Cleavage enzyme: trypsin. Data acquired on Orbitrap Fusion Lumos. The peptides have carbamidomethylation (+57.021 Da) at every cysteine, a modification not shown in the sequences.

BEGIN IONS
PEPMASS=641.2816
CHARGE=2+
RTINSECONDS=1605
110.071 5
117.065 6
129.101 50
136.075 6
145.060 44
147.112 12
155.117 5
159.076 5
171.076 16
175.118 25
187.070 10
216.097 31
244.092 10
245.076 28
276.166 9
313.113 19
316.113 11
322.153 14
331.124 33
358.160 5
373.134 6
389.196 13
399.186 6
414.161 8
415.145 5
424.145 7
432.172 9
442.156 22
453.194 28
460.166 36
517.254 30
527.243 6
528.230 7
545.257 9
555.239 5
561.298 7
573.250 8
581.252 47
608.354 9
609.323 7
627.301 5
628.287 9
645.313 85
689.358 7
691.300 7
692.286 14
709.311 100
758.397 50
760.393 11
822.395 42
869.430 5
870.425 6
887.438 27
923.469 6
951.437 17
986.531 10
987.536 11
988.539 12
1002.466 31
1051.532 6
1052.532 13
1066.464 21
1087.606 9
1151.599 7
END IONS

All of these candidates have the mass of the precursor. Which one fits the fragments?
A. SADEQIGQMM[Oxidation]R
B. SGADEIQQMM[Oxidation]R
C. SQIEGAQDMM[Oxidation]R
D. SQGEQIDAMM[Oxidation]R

Answer: B

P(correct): 0.95
Competing matches: SGADEIQQM[Oxidation]MR (0.05)
Interpreted peaks under the best match: y5 709.311, y5-CH4SO 645.313, y6-CH4SO 758.397, y4 581.252, b2 145.060, y6 822.395, b5 460.166, b4 331.124, y8-CH4SO 1002.466, b3 216.097, y4-CH4SO 517.254, int(DE) 245.076, y3 453.194, y7-CH4SO 887.438, y1 175.118, b5-H2O 442.156, y8 1066.464, b4-H2O 313.113, y7 951.437, y5-NH3 692.286, y2 322.153, y3-CH4SO 389.196, int(ADE) 316.113, int(AD) 187.070, int(GAD) 244.092, a6 545.257, a5 432.172, b6 573.250, int(GADE) 373.134, a2 117.065, int(DEI) 358.160, b6-H2O 555.239, int(AD-CO) 159.076